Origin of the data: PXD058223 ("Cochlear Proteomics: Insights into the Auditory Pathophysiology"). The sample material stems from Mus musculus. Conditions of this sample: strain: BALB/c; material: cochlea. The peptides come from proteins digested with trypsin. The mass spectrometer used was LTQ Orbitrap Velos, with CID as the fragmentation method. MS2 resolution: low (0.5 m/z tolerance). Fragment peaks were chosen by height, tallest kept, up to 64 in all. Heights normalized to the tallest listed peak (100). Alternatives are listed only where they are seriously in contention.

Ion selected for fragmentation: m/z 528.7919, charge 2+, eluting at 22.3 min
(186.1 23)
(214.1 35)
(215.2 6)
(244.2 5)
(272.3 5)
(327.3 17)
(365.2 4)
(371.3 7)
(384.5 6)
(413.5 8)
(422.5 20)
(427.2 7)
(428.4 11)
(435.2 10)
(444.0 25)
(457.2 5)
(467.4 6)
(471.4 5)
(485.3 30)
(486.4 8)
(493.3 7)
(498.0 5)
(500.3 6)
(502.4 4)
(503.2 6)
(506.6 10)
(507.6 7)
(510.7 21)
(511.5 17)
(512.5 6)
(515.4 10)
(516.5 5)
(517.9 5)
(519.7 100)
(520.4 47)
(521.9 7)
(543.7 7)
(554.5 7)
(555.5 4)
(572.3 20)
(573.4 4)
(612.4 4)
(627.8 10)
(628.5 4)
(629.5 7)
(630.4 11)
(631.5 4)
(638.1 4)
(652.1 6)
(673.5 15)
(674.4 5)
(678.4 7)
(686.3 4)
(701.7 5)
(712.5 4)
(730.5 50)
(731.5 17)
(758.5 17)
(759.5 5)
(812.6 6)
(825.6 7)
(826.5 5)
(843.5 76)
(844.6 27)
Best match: [Carbamidomethyl]-GVIGTSGGPVR 0.60
Peak identities: prec-H2O²⁺ (519.7) | y9 (843.5) | y8 (730.5) | b2 (214.1) | y5 (485.3) | y9 iso1 (844.6) | a2 (186.1) | y9²⁺ (422.5) | y6 or b6 (572.3) | y8 iso1 (731.5) | b3 (327.3) | y7 (673.5) | y4 (428.4) | y5 iso1 (486.4) | y3 (371.3) | b7 (629.5) | y7 iso1 (674.4) | y8-H2O (712.5)